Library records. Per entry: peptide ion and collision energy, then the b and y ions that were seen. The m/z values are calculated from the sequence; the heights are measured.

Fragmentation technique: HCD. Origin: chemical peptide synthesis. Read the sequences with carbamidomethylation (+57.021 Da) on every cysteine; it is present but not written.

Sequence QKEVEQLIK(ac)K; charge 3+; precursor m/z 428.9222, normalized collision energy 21
- 147.11,80 <y1>
- 215.65,50 <y3²⁺>
- 243.14,10 <b4²⁺>
- 272.20,100 <y4²⁺>
- 307.66,100 <b5²⁺>
- 317.22,390 <y2>
- 336.23,90 <y5²⁺>
- 371.69,170 <b6²⁺>
- 386.20,20 <b3>
- 400.75,20 <y6²⁺>
- 428.23,100 <b7²⁺>
- 430.30,999 <y3>
- 485.27,40 <b4>
- 543.39,719 <y4>
- 569.83,10 <b9²⁺>
- 578.85,90 <y9²⁺>
- 614.31,130 <b5>
- 671.45,220 <y5>
- 742.37,120 <b6>
- 800.49,30 <y6>
- 855.46,20 <b7>
- 899.56,10 <y7>
- 968.54,10 <b8>
- 1028.60,10 <y8>

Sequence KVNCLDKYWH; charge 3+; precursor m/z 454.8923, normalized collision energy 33
- 156.08,999 <y1>
- 228.17,20 <b2>
- 317.16,40 <y4²⁺>
- 342.16,200 <y2>
- 342.21,50 <b3>
- 374.67,20 <y5²⁺>
- 431.22,10 <y6²⁺>
- 502.24,50 <b4>
- 505.22,100 <y3>
- 511.23,80 <y7²⁺>
- 568.25,90 <y8²⁺>
- 615.33,10 <b5>
- 617.79,60 <y9²⁺>
- 633.31,50 <y4>
- 730.36,30 <b6>
- 748.34,60 <y5>
- 861.43,30 <y6>
- 1021.46,20 <y7>

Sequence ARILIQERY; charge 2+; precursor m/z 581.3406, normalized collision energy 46
- 182.08,179 <y1>
- 228.15,589 <b2>
- 338.18,333 <y2>
- 341.23,282 <b3>
- 454.31,999 <b4>
- 467.22,77 <y3>
- 567.40,640 <b5>
- 595.28,205 <y4>
- 695.46,282 <b6>
- 708.37,307 <y5>
- 821.45,384 <y6>
- 824.50,102 <b7>
- 934.54,205 <y7>

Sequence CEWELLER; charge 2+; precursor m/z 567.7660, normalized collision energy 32
- 175.12,130 <y1>
- 290.08,390 <b2>
- 304.16,100 <y2>
- 417.25,190 <y3>
- 423.23,10 <y6²⁺>
- 476.16,90 <b3>
- 530.33,360 <y4>
- 605.20,50 <b4>
- 659.37,470 <y5>
- 845.45,999 <y6>
- 974.49,120 <y7>

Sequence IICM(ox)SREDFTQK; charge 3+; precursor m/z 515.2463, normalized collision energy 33
- 147.11,240 <y1>
- 227.18,150 <b2>
- 275.17,100 <y2>
- 376.22,90 <y3>
- 387.21,20 <b3>
- 462.23,10 <y7²⁺>
- 505.75,50 <y8²⁺>
- 523.29,150 <y4>
- 579.27,90 <y9²⁺>
- 584.76,40 <b9²⁺>
- 638.31,30 <y5>
- 659.28,999 <y10²⁺>
- 715.82,490 <y11²⁺>
- 767.36,10 <y6>
- 906.42,20 <b7>
- 1010.49,10 <y8>

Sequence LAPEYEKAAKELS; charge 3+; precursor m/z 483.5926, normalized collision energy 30
- 106.05,60 <y1>
- 185.13,280 <b2>
- 219.13,60 <y2>
- 348.18,20 <y3>
- 373.72,10 <y7²⁺>
- 416.22,30 <b7²⁺>
- 476.27,40 <y4>
- 487.25,10 <b9²⁺>
- 519.78,80 <y9²⁺>
- 547.31,50 <y5>
- 584.30,80 <y10²⁺>
- 615.82,50 <b11²⁺>
- 618.35,60 <y6>
- 632.82,999 <y11²⁺>
- 668.34,150 <y12²⁺>
- 746.44,60 <y7>
- 875.48,30 <y8>
- 1038.55,90 <y9>
- 1167.59,30 <y10>

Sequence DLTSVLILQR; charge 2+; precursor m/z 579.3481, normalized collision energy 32
- 175.12,130 <y1>
- 229.12,480 <b2>
- 303.18,140 <y2>
- 330.17,140 <b3>
- 416.26,340 <y3>
- 417.20,30 <b4>
- 516.27,40 <b5>
- 529.35,490 <y4>
- 629.35,30 <b6>
- 642.43,999 <y5>
- 741.50,310 <y6>
- 828.53,490 <y7>
- 929.58,410 <y8>

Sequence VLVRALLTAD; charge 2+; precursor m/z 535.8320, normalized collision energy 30
- 134.04,380 <y1>
- 205.08,939 <y2>
- 213.16,300 <b2>
- 306.13,280 <y3>
- 326.73,90 <b6²⁺>
- 383.27,60 <b7²⁺>
- 419.21,70 <y4>
- 433.79,140 <b8²⁺>
- 468.33,80 <b4>
- 469.31,40 <b9²⁺>
- 539.37,90 <b5>
- 652.45,500 <b6>
- 759.44,60 <y7>
- 765.53,979 <b7>
- 858.50,370 <y8>
- 866.58,999 <b8>
- 937.62,190 <b9>
- 971.59,80 <y9>

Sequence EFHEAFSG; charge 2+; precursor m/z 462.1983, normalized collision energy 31
- 163.07,999 <y2>
- 414.18,400 <b3>
- 543.22,460 <b4>
- 614.26,799 <b5>
- 761.33,290 <b6>

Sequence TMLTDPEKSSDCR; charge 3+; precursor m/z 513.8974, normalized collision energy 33
- 175.12,60 <y1>
- 233.10,300 <b2>
- 335.15,619 <y2>
- 346.18,40 <b3>
- 376.67,60 <y6²⁺>
- 441.19,30 <y7²⁺>
- 450.18,10 <y3>
- 489.72,999 <y8²⁺>
- 537.21,90 <y4>
- 547.23,180 <y9²⁺>
- 597.76,260 <y10²⁺>
- 624.24,330 <y5>
- 654.30,829 <y11²⁺>
- 719.82,110 <y12²⁺>
- 752.34,220 <y6>
- 881.38,70 <y7>
- 978.43,330 <y8>
- 1093.46,60 <y9>
- 1194.51,20 <y10>

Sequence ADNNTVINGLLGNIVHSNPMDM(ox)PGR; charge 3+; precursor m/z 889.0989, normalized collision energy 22
- 415.16,54 <b4>
- 476.23,54 <y4>
- 516.20,162 <b5>
- 579.24,54 <y10²⁺>
- 615.27,135 <b6>
- 728.36,54 <b7>
- 742.34,81 <y13²⁺>
- 770.85,189 <y14²⁺>
- 819.35,54 <y7>
- 827.40,216 <y15²⁺>
- 912.45,270 <y17²⁺>
- 969.47,513 <y18²⁺>
- 1020.42,27 <y9>
- 1026.01,999 <y19²⁺>
- 1075.55,405 <y20²⁺>
- 1126.07,189 <y21²⁺>
- 1183.09,27 <y22²⁺>

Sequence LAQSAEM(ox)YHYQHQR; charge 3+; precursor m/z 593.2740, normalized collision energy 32
- 175.12,170 <y1>
- 185.13,330 <b2>
- 220.62,20 <y3²⁺>
- 303.18,100 <y2>
- 313.19,60 <b3>
- 366.18,20 <y5²⁺>
- 400.22,30 <b4>
- 434.71,110 <y6²⁺>
- 440.24,210 <y3>
- 516.24,140 <y7²⁺>
- 568.30,200 <y4>
- 589.76,200 <y8²⁺>
- 654.28,180 <y9²⁺>
- 689.80,420 <y10²⁺>
- 731.36,320 <y5>
- 733.32,999 <y11²⁺>
- 797.35,290 <y12²⁺>
- 832.87,410 <y13²⁺>
- 868.42,260 <y6>
- 1031.48,100 <y7>
- 1178.52,20 <y8>

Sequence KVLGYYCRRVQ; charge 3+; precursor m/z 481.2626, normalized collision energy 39
- 147.08,70 <y1>
- 228.17,30 <b2>
- 246.14,20 <y2>
- 359.69,10 <y5²⁺>
- 402.25,40 <y3>
- 441.22,20 <y6²⁺>
- 520.77,50 <b8²⁺>
- 522.76,30 <y7²⁺>
- 551.27,290 <y8²⁺>
- 607.81,999 <y9²⁺>
- 657.34,729 <y10²⁺>